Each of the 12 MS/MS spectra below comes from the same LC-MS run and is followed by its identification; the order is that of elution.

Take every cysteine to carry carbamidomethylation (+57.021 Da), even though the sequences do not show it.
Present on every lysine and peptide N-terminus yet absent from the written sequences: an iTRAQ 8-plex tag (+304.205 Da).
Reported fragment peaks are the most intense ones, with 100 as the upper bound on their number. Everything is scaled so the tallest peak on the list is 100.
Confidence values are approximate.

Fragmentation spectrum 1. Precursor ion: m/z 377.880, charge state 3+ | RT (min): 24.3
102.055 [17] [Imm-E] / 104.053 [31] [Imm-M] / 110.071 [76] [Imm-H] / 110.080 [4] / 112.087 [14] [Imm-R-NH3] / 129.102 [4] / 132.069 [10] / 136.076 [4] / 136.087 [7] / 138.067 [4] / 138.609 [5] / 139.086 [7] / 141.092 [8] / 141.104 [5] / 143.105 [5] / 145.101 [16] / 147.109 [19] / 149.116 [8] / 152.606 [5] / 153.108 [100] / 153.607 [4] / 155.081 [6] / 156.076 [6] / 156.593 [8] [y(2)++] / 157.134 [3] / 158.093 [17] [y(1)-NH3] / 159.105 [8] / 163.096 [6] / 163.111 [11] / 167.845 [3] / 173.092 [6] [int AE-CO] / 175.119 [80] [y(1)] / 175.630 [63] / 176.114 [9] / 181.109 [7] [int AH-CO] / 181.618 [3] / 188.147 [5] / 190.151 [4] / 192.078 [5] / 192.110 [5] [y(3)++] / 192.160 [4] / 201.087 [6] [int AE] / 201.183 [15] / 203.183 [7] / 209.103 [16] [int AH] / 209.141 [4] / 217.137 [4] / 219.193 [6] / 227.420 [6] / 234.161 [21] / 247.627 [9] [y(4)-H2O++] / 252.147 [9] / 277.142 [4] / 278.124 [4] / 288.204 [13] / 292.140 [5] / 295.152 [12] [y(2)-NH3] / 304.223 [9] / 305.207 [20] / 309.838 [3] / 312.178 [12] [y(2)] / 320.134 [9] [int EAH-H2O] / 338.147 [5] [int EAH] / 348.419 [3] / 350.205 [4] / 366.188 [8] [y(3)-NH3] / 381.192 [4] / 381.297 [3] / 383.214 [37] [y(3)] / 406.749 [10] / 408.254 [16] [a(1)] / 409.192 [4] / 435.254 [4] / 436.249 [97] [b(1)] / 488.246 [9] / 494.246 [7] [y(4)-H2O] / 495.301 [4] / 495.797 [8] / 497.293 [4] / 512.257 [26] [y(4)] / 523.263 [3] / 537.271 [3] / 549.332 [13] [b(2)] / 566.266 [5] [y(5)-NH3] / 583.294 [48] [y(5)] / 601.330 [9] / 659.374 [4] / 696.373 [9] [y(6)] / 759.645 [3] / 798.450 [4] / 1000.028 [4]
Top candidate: MIAEAHR
Certainty: secure, 99%

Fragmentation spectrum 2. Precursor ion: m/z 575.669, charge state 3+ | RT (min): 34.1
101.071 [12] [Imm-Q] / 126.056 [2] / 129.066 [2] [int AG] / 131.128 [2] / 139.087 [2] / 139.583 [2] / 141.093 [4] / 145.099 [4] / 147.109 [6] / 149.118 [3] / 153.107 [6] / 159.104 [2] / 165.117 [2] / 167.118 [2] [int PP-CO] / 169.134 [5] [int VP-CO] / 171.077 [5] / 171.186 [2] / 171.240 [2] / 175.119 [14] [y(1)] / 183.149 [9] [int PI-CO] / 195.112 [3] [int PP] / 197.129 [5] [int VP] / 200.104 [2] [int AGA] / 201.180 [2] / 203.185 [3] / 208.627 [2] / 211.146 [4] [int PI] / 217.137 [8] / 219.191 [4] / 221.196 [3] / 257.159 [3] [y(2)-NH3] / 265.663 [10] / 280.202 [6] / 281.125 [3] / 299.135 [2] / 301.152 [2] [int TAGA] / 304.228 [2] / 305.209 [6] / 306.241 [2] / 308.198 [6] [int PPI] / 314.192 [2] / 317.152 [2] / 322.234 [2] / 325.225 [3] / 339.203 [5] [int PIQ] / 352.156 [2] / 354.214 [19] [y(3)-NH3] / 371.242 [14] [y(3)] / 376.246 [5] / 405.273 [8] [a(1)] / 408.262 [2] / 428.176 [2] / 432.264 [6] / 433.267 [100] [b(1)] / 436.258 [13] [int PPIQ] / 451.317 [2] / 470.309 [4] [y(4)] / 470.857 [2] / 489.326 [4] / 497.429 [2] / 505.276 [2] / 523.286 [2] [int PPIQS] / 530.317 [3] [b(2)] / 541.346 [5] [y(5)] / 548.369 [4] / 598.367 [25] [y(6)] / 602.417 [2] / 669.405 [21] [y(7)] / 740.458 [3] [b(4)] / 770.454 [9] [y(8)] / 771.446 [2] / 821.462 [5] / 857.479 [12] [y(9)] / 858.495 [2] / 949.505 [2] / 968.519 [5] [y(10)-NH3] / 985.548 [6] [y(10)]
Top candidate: QPPIQSTAGAVPVR
Certainty: secure, 99%

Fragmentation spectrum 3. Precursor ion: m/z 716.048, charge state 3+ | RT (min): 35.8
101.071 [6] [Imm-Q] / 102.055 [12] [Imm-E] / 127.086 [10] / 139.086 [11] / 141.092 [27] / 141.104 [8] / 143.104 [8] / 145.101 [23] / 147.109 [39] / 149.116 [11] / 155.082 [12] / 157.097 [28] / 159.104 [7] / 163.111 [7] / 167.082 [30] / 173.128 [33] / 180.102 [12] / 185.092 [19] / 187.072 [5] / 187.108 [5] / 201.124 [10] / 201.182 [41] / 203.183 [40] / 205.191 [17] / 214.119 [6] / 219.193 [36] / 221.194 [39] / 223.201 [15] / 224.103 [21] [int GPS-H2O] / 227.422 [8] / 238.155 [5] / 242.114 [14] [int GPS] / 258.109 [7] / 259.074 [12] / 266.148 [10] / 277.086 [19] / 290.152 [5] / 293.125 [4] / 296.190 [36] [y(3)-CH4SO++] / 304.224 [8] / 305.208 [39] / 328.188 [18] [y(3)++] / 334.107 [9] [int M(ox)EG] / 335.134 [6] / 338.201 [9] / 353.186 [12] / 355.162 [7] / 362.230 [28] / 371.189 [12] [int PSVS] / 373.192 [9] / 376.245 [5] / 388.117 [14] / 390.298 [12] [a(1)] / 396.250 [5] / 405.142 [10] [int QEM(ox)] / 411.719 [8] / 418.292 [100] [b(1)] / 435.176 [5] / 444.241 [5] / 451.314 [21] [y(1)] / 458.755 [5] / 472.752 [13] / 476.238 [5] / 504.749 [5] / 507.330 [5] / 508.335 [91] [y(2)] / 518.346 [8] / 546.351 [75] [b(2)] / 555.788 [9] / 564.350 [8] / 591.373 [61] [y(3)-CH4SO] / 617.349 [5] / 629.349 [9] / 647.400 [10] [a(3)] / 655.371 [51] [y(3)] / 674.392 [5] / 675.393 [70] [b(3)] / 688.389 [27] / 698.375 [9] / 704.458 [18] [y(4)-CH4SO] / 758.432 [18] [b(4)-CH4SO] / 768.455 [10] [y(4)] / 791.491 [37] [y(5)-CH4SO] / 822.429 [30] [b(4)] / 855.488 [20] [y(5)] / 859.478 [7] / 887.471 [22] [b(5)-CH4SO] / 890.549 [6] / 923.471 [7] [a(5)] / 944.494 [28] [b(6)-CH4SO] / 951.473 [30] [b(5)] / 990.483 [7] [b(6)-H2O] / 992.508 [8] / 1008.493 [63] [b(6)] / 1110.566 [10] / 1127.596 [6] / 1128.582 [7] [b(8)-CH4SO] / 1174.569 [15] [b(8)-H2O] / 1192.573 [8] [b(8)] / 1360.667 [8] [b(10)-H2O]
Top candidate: LQEM(ox)EGPSVSIM(ox)GK
Certainty: secure, 99%

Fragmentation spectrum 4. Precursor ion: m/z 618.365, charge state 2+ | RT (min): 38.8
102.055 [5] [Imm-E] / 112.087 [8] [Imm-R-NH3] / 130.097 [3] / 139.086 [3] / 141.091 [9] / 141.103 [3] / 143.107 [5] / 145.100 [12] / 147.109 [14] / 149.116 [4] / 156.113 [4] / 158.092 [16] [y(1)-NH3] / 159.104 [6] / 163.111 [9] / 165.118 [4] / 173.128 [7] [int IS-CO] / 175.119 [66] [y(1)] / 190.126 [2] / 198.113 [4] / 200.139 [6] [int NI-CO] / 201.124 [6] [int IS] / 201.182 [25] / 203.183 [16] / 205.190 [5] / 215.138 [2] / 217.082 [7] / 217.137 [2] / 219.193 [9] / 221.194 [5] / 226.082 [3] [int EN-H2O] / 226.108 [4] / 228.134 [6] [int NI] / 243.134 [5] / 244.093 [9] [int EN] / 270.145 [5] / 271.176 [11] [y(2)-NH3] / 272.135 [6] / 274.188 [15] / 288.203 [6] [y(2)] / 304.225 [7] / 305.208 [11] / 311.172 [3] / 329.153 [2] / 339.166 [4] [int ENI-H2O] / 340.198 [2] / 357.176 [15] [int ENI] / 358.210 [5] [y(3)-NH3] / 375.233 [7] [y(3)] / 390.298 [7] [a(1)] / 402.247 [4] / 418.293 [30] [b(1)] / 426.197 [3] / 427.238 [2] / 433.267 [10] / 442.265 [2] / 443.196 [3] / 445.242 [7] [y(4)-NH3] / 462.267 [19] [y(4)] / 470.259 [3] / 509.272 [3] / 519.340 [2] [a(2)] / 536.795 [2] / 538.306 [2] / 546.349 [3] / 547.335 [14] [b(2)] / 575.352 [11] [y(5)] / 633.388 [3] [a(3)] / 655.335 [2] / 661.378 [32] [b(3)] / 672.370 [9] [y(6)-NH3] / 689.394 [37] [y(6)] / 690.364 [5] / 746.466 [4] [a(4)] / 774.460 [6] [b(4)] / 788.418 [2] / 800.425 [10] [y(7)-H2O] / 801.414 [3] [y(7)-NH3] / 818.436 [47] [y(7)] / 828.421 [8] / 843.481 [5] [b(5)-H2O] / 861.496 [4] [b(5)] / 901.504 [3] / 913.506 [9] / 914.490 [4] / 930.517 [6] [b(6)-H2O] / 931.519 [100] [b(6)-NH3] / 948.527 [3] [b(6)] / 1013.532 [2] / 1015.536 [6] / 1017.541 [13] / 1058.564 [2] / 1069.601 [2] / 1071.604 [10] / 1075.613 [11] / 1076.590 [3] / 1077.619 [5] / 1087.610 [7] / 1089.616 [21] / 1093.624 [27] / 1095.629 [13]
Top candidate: IENISSLR
Certainty: secure, 99%

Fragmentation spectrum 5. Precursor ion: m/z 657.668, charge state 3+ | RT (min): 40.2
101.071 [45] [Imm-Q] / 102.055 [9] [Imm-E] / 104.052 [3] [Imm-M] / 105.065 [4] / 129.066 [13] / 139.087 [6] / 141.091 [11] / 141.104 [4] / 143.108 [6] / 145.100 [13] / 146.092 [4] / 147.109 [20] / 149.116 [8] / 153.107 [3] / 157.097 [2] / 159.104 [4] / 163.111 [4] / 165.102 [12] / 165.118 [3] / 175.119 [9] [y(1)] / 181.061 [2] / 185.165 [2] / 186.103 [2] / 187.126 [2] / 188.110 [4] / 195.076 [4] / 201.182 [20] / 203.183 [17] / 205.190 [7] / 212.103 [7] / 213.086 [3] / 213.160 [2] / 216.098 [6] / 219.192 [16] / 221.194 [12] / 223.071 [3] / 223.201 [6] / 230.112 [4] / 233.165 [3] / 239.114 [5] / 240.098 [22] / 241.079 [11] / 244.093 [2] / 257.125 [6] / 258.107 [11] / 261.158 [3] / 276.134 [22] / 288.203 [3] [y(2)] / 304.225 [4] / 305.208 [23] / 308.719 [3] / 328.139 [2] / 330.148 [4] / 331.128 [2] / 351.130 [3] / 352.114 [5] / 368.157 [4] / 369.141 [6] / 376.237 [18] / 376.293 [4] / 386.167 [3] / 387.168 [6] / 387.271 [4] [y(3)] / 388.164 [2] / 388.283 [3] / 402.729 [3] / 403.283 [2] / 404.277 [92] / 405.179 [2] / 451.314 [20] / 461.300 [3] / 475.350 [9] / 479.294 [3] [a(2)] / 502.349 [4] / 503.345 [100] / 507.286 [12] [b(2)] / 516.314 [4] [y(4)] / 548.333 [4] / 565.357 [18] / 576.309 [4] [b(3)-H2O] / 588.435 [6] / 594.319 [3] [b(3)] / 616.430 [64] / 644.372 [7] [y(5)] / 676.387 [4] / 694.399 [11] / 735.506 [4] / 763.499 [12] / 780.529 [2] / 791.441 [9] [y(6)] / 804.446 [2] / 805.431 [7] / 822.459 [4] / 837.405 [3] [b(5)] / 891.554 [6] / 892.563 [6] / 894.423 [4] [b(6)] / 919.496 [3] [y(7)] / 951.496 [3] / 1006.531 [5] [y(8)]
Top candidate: AMSQDGASQFQEVIR
Certainty: probable, 90%

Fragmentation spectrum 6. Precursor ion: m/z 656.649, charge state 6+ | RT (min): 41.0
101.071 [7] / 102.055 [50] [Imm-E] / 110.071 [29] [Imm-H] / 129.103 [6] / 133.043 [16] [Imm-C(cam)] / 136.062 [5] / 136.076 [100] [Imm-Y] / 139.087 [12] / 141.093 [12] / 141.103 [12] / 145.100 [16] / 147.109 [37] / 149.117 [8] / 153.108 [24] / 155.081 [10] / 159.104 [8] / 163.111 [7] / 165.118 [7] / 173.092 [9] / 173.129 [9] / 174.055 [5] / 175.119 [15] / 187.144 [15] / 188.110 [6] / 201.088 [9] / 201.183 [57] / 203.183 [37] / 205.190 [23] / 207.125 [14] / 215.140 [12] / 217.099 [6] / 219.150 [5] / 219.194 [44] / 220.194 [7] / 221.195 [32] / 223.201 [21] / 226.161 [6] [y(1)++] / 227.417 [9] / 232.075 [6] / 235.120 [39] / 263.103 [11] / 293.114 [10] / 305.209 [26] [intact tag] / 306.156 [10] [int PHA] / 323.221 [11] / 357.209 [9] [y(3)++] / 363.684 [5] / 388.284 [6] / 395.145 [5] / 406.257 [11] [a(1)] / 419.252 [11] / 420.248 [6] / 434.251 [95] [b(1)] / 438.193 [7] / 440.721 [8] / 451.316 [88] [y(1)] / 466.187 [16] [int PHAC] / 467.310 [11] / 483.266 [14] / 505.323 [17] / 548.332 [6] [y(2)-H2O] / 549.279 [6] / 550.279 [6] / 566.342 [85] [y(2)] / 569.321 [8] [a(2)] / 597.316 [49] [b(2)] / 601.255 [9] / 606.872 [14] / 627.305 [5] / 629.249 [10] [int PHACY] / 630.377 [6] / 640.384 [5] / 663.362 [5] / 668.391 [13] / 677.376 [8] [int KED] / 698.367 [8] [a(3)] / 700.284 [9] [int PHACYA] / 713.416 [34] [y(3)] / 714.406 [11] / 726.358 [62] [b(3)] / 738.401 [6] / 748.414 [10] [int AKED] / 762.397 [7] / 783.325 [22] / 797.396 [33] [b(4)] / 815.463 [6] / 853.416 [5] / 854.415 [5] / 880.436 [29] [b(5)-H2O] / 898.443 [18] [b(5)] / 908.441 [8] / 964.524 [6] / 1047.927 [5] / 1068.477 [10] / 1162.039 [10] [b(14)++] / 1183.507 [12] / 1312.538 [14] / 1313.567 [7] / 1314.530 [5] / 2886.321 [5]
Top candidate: EYEATLEDCCAKEDPHACYATVFDK
Certainty: probable, 90%

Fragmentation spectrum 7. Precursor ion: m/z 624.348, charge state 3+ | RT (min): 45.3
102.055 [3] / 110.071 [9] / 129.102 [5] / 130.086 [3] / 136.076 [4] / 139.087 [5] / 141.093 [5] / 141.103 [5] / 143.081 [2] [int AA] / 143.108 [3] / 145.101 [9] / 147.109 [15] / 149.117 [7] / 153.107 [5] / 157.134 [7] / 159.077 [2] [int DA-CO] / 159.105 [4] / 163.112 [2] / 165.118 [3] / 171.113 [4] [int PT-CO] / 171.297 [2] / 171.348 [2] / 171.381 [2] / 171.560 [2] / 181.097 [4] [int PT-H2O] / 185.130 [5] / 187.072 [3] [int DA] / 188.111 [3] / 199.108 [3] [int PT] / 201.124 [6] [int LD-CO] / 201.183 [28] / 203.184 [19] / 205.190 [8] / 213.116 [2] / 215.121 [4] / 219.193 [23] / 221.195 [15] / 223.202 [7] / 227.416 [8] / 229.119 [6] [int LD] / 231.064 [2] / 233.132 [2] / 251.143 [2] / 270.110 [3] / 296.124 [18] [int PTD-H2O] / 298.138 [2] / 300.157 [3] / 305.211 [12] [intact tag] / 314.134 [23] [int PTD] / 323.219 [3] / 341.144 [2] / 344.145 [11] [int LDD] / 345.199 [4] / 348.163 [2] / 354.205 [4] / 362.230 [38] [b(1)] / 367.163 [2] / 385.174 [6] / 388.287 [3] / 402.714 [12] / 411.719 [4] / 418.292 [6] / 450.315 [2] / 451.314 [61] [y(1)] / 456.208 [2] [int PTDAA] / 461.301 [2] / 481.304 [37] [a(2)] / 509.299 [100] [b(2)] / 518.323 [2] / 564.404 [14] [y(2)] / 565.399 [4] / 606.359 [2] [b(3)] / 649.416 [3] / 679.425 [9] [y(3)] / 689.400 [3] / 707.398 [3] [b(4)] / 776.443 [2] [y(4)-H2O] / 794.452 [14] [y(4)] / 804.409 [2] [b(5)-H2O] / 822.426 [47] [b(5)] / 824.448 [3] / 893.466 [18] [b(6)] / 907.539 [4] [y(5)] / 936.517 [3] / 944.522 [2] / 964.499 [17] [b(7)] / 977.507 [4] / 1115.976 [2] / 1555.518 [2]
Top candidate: GFPTDAALDDIK
Certainty: secure, 99%

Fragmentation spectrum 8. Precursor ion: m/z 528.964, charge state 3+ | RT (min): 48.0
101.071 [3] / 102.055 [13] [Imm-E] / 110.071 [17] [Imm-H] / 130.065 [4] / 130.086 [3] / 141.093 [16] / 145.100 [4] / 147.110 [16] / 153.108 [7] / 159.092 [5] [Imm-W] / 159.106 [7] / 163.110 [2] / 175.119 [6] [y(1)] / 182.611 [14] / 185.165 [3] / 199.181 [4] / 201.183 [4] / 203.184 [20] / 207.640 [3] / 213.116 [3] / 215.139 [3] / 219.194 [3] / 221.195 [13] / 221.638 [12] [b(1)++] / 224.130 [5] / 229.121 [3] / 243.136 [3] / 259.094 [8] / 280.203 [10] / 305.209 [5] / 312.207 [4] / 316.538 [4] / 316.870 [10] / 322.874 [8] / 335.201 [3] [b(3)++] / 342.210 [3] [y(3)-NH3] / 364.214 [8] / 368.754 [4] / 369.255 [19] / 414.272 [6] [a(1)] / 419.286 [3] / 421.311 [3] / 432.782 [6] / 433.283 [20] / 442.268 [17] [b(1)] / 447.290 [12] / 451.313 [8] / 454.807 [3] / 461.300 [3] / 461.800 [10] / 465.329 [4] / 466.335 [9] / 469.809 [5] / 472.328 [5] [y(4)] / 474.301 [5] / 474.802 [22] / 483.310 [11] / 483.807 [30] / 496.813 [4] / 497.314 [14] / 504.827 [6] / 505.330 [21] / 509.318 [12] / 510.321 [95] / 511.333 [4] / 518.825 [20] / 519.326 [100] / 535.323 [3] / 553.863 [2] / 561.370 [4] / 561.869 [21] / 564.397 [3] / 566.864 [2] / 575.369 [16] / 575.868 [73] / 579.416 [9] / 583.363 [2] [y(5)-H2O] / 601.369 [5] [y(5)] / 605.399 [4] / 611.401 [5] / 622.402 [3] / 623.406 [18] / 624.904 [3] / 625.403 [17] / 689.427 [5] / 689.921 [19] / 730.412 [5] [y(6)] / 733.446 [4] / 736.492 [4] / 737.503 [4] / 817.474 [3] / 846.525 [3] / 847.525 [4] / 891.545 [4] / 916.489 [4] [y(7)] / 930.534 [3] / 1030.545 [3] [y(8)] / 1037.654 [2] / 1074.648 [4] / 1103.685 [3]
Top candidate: HINWEELLAR
Certainty: probable, 90%

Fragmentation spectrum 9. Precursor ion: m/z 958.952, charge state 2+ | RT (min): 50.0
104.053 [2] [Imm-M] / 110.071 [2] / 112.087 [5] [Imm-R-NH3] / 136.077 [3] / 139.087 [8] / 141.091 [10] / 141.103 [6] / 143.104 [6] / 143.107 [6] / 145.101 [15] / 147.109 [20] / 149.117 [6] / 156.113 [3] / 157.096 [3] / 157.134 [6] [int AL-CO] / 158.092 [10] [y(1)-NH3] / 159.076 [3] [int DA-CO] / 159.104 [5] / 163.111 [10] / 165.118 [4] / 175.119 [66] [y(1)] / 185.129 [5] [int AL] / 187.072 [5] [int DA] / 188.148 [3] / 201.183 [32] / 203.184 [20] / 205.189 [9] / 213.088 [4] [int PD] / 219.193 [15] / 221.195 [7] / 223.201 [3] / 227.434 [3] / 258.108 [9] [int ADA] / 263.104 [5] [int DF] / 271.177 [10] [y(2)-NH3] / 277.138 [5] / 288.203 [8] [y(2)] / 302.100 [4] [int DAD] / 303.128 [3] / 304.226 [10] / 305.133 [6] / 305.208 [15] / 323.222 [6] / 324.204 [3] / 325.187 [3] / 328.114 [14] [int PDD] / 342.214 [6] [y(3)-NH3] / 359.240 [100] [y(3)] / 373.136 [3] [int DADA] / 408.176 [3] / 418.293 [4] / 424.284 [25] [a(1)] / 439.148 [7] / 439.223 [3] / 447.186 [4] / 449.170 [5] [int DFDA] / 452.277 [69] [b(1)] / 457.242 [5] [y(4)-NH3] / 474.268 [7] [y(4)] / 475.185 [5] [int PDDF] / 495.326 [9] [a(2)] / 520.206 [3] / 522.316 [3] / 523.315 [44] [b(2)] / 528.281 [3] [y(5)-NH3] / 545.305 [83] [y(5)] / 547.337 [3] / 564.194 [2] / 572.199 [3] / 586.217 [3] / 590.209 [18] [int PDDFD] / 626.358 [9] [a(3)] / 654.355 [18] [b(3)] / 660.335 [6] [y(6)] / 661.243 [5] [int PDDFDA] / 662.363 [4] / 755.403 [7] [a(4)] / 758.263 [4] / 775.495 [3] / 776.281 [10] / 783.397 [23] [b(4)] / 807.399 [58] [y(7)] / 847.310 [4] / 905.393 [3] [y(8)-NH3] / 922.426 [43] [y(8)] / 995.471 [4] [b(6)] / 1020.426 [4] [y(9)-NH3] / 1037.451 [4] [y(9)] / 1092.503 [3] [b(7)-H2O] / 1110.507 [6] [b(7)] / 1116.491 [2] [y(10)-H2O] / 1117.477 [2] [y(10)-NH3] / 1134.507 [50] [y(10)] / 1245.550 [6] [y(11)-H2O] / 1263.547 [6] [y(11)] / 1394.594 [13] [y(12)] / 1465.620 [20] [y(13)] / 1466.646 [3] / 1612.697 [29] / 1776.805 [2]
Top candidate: FAMEPDDFDADALR
Certainty: secure, 99%

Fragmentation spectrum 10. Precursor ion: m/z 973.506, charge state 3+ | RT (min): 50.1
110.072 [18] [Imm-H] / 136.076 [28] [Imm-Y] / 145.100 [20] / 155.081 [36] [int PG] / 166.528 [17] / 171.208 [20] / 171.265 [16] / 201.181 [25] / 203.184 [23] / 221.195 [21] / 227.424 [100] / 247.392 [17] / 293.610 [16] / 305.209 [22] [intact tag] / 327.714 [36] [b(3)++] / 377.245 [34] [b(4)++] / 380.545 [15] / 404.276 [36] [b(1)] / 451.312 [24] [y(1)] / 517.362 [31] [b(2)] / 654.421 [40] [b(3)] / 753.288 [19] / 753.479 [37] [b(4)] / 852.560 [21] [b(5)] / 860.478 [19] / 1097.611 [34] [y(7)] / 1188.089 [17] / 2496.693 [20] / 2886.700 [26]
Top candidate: VIHVVTSEMDNYEPGVYTEK
Certainty: probable, 90%

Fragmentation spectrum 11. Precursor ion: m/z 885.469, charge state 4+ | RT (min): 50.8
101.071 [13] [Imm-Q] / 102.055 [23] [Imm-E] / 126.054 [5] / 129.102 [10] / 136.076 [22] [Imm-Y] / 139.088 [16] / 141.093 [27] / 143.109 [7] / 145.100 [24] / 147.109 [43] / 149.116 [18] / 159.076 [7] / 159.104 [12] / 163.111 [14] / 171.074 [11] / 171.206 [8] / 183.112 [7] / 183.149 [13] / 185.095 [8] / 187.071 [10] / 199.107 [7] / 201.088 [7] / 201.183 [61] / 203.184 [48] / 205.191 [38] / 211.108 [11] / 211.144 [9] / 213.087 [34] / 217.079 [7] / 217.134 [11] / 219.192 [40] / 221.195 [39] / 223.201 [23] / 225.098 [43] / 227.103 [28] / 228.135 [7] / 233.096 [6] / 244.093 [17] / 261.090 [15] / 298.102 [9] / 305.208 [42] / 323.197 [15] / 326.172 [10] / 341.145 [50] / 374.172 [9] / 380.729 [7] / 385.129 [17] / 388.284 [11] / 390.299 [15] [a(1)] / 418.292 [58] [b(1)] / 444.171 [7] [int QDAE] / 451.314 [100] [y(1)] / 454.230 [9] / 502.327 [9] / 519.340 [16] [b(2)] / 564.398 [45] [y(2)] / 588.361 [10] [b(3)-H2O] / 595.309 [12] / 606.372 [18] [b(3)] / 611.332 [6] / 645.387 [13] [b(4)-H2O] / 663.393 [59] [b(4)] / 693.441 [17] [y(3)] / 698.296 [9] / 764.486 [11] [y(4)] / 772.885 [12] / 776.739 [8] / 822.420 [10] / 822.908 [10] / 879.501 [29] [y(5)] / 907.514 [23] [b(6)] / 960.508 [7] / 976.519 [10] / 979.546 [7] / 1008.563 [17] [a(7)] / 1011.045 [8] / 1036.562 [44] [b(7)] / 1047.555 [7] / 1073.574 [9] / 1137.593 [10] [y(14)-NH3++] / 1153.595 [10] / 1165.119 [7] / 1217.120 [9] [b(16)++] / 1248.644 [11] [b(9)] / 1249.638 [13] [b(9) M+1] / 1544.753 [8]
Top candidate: ITSGPFEPDLYKSEMEVQDAELK
Certainty: secure, 99%

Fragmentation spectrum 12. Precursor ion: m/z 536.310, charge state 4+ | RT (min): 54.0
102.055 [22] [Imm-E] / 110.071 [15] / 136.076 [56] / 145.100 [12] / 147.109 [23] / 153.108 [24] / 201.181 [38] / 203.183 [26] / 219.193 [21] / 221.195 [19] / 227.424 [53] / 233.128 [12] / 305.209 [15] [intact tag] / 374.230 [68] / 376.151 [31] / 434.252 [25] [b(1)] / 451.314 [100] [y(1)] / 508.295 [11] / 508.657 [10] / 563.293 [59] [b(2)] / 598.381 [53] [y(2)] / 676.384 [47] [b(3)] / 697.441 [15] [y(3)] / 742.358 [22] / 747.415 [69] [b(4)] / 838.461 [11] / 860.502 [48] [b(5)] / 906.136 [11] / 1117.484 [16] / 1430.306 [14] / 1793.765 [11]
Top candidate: EELALLDGSNVVFK
Certainty: secure, 99%

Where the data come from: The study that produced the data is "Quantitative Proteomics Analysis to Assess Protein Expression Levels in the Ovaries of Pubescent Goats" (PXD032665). The sample under study is from Capra hircus. Sample conditions: strain: Anhui white goat; material: ovary; itraq mix: prepubertal and pubertal ovaries. Digestion was done with trypsin. MS used: Q Exactive HF.